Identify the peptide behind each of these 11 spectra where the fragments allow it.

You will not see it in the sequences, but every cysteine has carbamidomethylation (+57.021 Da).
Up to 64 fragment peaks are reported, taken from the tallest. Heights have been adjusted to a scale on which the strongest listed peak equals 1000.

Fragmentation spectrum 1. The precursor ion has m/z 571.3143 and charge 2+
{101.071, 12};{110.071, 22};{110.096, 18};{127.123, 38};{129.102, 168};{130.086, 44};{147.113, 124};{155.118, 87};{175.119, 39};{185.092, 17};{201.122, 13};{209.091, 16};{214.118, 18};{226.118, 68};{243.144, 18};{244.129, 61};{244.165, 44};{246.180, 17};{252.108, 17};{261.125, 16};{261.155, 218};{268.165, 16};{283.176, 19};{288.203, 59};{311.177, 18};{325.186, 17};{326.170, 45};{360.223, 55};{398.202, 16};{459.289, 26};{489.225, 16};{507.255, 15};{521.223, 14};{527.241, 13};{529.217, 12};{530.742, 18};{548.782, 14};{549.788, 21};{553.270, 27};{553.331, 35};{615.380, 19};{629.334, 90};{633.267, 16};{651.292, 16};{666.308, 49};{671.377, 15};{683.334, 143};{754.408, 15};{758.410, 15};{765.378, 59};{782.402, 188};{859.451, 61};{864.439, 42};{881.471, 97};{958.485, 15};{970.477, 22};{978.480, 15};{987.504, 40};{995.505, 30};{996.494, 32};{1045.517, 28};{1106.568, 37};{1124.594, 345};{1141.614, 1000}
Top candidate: (+26)-KQDEGVVVNK
Probability correct: 0.90
Theoretical neutral mass: 1140.6139 Da
Precursor neutral mass: 1140.614 Da
Order not fixed by the main ion series: G5-V6
Assigned peaks:
Imm-Q 101.071
a1 127.123
y1-H2O 129.102
y1-NH3 130.086
y1 147.113
b1 155.118
y2-H2O 243.144
y2-NH3 244.129
y2 261.155
b2 283.176
y3 360.223
b3 398.202
y4 459.289
b4 527.241
y6 615.380
b6-NH3 666.308
b6 683.334
a7 754.408
b7-NH3 765.378
b7 782.402
y8 859.451
b8-NH3 864.439
b8 881.471
y9-NH3 970.477
b9-NH3 978.480
y9 987.504
b9 995.505
precursor 1141.614

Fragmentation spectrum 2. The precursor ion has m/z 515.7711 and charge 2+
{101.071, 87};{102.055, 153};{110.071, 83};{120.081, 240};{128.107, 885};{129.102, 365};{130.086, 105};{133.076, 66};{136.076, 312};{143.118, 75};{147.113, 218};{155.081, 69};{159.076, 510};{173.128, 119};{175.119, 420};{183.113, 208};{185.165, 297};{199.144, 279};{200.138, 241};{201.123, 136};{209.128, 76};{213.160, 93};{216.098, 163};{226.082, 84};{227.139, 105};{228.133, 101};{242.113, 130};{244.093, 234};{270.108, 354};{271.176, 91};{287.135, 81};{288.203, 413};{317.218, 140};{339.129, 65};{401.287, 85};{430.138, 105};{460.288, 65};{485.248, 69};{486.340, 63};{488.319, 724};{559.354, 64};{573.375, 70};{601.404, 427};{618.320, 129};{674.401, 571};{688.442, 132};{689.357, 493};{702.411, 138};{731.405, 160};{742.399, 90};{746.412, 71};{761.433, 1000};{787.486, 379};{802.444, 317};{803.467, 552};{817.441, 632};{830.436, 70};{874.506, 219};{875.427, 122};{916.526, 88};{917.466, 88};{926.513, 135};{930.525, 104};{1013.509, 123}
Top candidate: (+26)-DQCISILR
Probability correct: 0.90
Theoretical neutral mass: 1029.5277 Da
Precursor neutral mass: 1029.528 Da
Order not fixed by the main ion series: D1-Q2
Assigned peaks:
Imm-Q 101.071
y1 175.119
a2 242.113
b2 270.108
y2-NH3 271.176
y2 288.203
y3 401.287
b3 430.138
y4 488.319
y5 601.404
y6 761.433

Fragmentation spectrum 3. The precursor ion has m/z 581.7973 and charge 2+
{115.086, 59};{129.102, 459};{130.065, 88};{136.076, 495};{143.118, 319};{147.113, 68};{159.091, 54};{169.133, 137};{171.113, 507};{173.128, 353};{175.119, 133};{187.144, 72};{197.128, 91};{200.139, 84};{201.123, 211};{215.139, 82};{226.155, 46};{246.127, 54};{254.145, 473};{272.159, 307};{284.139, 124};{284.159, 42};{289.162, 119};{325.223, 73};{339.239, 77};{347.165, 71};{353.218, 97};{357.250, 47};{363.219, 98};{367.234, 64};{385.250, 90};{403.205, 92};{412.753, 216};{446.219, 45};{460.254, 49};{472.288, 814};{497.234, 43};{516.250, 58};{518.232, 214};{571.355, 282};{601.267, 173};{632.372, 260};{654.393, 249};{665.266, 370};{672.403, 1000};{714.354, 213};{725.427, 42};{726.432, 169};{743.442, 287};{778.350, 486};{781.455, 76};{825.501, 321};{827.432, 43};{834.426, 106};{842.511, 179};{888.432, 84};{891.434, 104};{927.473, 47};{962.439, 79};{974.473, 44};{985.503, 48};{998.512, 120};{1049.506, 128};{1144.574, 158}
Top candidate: LGTLLM(ox)N(deam)NNR
Probability correct: 0.95
Chemical formula: C47H83N15O17S
Theoretical neutral mass: 1161.5812 Da
Precursor neutral mass: 1161.580 Da
Order not fixed by the main ion series: none
Assigned peaks:
a2 143.118
b2 171.113
y1 175.119
b3 272.159
y2 289.162
b4-H2O 367.234
y3 403.205
y7^2+ 446.219
y9-H2O^2+ 516.250
y4 518.232
y5-CH4SO 601.267
y5 665.266
y6-CH4SO 714.354
y6 778.350
y7-CH4SO 827.432
y7 891.434
y8-H2O 974.473
y9-CH4SO 985.503
y9 1049.506

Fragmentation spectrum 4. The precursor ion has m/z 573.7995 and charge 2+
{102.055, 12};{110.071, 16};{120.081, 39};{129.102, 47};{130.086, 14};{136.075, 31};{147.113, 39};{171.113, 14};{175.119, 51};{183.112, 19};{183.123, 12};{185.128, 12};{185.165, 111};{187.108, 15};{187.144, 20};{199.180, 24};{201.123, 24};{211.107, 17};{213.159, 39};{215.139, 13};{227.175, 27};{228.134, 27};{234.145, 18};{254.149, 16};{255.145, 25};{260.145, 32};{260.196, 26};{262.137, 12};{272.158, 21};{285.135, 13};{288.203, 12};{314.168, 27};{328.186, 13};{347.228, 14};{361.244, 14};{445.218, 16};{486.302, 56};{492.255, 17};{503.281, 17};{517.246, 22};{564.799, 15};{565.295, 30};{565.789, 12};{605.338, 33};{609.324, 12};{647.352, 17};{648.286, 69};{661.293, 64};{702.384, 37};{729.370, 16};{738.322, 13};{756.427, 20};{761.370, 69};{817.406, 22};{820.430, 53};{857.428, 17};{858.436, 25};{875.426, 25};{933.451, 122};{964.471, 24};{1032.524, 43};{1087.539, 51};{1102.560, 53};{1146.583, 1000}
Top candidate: (+26)-RFDTDLTPR
Probability correct: 0.70
Precursor neutral mass: 1145.584 Da
Assigned peaks:
Imm-F 120.081
y1 175.119
b1 183.123
y2-NH3 255.145
b3 445.218
y4 486.302
precursor-H2O^2+ 564.799
b5 661.293
y6 702.384
y7 817.406
b7 875.426
y8 964.471
precursor 1146.583

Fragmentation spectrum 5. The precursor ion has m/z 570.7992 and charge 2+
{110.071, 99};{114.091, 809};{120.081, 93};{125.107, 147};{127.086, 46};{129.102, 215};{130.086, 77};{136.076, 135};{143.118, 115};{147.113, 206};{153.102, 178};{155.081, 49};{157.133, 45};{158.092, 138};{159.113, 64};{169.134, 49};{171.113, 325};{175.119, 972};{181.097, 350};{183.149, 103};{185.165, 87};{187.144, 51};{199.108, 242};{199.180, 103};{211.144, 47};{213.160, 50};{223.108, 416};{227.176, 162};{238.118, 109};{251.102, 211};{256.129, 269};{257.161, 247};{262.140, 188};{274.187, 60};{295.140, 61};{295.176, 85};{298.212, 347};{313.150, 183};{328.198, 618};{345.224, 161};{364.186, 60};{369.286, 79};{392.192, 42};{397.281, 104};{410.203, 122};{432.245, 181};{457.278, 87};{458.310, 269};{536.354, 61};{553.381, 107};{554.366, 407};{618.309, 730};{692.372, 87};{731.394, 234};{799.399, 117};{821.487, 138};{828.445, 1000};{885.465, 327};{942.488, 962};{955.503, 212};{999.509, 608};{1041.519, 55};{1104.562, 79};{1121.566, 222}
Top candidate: (ac)-VGGGPLGEGLDK
Probability correct: 0.80
Precursor neutral mass: 1139.584 Da
Assigned peaks:
a1 114.091
int. GP-CO 127.086
y1-H2O 129.102
y1-NH3 130.086
y1 147.113
int. GP 155.081
a2 171.113
b2-H2O 181.097
int. PL-CO 183.149
b2 199.108
int. PL 211.144
b3-H2O 238.118
b3 256.129
y2 262.140
b4-H2O 295.140
b4 313.150
b5-H2O 392.192
b5 410.203
y4 432.245
y6 618.309
y7 731.394
y8 828.445
y9 885.465
y10 942.488
y11 999.509

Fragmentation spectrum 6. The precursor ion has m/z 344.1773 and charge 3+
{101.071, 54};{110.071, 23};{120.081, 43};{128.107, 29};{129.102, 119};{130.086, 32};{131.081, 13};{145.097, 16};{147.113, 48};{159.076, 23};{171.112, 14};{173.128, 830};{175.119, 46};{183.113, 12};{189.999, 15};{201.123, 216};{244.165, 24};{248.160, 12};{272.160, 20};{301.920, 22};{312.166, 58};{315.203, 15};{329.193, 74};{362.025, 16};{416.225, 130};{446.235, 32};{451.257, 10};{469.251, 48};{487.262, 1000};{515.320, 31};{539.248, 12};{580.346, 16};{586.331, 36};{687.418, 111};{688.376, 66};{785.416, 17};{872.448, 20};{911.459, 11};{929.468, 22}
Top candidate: TGSSQ(deam)HAITK
Probability correct: 0.80
Precursor neutral mass: 1029.510 Da
Assigned peaks:
Imm-H 110.071
y1-H2O 129.102
y1-NH3 130.086
a2 131.081
y1 147.113
b2 159.076
y2 248.160
y7 785.416
y8 872.448
y9-H2O 911.459
y9 929.468

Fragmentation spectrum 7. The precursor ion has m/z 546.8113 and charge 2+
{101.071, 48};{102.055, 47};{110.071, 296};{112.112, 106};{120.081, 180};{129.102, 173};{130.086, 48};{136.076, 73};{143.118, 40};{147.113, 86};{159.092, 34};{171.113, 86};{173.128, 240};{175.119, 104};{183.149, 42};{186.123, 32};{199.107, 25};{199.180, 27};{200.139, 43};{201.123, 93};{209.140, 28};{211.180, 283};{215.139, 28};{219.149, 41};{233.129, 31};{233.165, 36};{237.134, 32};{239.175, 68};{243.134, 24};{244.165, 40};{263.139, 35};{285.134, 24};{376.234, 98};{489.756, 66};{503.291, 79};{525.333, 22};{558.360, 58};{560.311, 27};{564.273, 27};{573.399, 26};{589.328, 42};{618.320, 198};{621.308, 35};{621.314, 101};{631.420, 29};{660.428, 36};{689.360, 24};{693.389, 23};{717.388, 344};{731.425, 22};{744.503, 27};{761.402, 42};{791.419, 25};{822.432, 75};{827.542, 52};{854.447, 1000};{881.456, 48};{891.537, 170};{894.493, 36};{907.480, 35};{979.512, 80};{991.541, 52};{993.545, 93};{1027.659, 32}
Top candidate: (+26)-VLHVDQLSR
Probability correct: 0.65
Precursor neutral mass: 1091.608 Da
Assigned peaks:
Imm-Q 101.071
Imm-H 110.071
int. LS-CO 173.128
y1 175.119
int. LS 201.123
int. HV-CO 209.140
a2 211.180
int. HV 237.134
b2 239.175
b3 376.234
y4 503.291
y5 618.320
y6 717.388
y7 854.447

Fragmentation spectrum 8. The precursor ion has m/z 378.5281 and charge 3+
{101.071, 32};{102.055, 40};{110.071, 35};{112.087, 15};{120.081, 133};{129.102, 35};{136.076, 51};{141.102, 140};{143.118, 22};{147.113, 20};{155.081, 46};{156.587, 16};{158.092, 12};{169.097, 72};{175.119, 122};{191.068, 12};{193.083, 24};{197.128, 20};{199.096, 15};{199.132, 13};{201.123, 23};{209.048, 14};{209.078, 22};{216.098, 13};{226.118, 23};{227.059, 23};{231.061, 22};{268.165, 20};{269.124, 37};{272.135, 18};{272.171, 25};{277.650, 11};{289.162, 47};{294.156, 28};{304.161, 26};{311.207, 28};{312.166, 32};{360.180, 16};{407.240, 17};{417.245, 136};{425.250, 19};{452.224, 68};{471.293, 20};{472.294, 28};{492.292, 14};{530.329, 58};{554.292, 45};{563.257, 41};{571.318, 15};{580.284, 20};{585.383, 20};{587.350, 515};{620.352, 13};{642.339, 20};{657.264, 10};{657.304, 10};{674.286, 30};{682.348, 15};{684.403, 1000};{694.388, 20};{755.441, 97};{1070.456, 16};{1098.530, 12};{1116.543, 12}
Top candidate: (+26)-ERIEQYNR
Probability correct: 0.75
Precursor neutral mass: 1132.562 Da
Assigned peaks:
Imm-Q 101.071
Imm-E 102.055
Imm-R-NH3 112.087
Imm-Y 136.076
b2^2+ 156.587
y1-NH3 158.092
y1 175.119
y2-NH3 272.135
b4^2+ 277.650
y2 289.162
b2-H2O 294.156
b2 312.166
b3-H2O 407.240
b3 425.250
y3 452.224
b4 554.292
y4-NH3 563.257
y4 580.284
b5 682.348

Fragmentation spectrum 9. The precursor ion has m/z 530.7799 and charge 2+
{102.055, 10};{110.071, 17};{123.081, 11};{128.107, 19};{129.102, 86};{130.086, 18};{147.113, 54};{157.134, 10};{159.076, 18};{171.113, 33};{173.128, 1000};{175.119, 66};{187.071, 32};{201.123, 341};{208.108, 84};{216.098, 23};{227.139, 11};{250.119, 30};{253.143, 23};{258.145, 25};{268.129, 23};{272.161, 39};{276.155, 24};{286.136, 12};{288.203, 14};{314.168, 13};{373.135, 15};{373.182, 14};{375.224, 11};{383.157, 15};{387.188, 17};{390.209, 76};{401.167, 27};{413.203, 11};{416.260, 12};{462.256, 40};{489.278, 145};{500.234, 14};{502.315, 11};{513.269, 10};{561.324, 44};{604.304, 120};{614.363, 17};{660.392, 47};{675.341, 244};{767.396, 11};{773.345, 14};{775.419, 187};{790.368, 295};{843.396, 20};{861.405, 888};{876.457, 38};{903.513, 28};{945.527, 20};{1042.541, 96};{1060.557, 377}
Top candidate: (ac)-DKDVVSVEK
Probability correct: 0.40
Precursor neutral mass: 1059.545 Da
Assigned peaks:
Imm-E 102.055
y1-H2O 129.102
y1-NH3 130.086
y1 147.113
a2 258.145
b2-H2O 268.129
y5-H2O^2+ 272.161
y2 276.155
b2 286.136
y3 375.224
b3-H2O 383.157
b3 401.167
y4 462.256
b4 500.234
y5 561.324
y6 660.392
b7-H2O 767.396
y7 775.419
y8 903.513
precursor 1060.557

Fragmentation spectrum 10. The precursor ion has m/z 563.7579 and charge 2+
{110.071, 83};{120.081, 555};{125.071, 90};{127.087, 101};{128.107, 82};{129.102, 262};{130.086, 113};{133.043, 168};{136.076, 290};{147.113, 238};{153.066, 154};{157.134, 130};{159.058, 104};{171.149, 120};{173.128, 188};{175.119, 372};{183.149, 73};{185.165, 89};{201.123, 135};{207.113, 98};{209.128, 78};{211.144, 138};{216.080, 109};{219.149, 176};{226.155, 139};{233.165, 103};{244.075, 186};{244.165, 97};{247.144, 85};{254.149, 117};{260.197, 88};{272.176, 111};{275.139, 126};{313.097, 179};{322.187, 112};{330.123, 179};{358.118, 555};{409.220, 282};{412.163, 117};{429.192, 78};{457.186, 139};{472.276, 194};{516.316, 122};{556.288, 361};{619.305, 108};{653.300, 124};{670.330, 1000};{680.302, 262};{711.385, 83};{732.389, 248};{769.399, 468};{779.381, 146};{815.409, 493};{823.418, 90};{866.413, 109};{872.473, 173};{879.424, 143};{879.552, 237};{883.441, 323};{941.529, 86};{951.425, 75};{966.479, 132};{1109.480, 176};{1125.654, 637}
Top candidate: (+26)-CGNVNFSFR
Probability correct: 0.85
Theoretical neutral mass: 1125.5026 Da
Precursor neutral mass: 1125.501 Da
Order not fixed by the main ion series: C1-G2
Assigned peaks:
Imm-F 120.081
Imm-C(cam) 133.043
a1 159.058
y1 175.119
a2 216.080
b2 244.075
y2 322.187
a3 330.123
b3 358.118
y3 409.220
a4 429.192
b4 457.186
y4 556.288
y5-NH3 653.300
y5 670.330
y6 769.399
y7-NH3 866.413
y7 883.441

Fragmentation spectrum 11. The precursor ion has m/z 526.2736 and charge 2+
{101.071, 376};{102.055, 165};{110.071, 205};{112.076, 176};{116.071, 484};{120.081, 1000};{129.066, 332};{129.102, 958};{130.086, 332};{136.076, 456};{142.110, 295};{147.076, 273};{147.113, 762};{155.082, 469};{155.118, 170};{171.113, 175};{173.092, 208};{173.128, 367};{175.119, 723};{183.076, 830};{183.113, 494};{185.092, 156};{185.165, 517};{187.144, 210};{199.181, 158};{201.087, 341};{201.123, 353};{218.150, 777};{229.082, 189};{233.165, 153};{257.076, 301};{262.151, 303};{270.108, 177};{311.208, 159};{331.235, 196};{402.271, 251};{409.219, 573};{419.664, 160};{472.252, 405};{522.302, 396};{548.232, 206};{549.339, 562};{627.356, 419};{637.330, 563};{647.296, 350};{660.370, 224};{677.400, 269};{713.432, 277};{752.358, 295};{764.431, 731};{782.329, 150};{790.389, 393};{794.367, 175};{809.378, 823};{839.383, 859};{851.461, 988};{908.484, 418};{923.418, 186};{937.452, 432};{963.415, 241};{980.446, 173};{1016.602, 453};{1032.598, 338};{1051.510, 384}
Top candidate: (ac)-TGSSQFAIAK
Probability correct: 0.90
Chemical formula: C46H74N12O16
Theoretical neutral mass: 1050.5346 Da
Precursor neutral mass: 1050.533 Da
Order not fixed by the main ion series: none
Assigned peaks:
Imm-Q 101.071
a1 116.071
Imm-F 120.081
y1-H2O 129.102
y1-NH3 130.086
y1 147.113
a2 173.092
b2-H2O 183.076
b2 201.087
y2-NH3 201.123
y2 218.150
b3-H2O 270.108
y3 331.235
y4 402.271
y5 549.339
y6-NH3 660.370
y6 677.400
y7 764.431
y8 851.461
y9 908.484

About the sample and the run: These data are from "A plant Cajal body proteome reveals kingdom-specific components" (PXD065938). The analysed material came from Nicotiana benthamiana. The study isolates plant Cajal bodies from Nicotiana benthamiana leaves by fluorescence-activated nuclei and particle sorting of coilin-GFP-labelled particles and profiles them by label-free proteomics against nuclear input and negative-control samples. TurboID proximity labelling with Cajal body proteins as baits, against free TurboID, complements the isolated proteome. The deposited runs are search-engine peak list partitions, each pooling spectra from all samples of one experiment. Formaldehyde-fixed leaves; FANS then FAPS of CoilinA-GFP particles, ultracentrifugation; or TurboID biotin labelling with streptavidin enrichment. SDS-PAGE in-gel digestion, C18 StageTips; nanoLC-MS/MS on Exploris 480 (top20 HCD) or Q Exactive HF (top7). Cleavage enzyme: trypsin. The peak lists were processed by MaxQuant, which moves fragments of known charge to their 1+ m/z.